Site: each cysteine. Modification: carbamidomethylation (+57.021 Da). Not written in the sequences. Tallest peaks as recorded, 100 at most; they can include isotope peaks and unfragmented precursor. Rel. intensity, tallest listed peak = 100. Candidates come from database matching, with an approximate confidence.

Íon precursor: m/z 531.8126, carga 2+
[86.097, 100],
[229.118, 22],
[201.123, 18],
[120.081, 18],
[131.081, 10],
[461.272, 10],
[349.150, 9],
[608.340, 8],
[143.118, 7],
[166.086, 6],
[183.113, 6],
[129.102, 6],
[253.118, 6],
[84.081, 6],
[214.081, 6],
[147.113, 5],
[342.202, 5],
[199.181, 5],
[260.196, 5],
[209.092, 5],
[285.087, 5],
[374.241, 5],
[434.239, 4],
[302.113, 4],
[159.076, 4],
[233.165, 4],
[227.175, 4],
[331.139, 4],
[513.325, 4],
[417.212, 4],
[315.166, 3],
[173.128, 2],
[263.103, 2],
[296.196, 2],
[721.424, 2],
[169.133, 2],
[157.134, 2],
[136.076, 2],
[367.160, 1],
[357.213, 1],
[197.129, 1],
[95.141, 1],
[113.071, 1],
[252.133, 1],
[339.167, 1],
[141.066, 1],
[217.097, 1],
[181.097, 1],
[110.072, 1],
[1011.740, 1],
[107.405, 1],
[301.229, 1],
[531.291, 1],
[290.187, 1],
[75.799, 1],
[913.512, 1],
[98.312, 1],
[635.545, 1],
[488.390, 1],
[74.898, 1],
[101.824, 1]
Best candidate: IDILFSNIK (prob. 99%)
Modifications: none
Chemical formula: C50H83N11O14
Explained intensity: 68%
Protein match: FACT complex subunit SPT16 (SPT16, P32558)
Protein's organism: Saccharomyces cerevisiae
Precursor neutral mass: 1061.611 Da
Order not shown by the fragments: I1-D2
Peak labels: imm K-NH3 = 84.08 | imm L/I = 86.10 | imm F = 120.08 | y1-H2O = 129.10 | y1 = 147.11 | int(IL-CO) = 199.18 | a2 = 201.12 | int(IL) = 227.18 | b2 = 229.12 | y2 = 260.20 | int(SNI) = 315.17 | int(FSN-H2O) = 331.14 | b3 = 342.20 | int(FSN) = 349.15 | y3-NH3 = 357.21 | y3 = 374.24 | y4 = 461.27 | y5 = 608.34 | y6 = 721.42

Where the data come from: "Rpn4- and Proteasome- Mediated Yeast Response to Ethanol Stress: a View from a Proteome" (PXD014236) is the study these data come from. The analysed material came from Saccharomyces cerevisiae. The sample: medium: YPD. Protein digestion was performed with trypsin. Recorded on Q Exactive HF.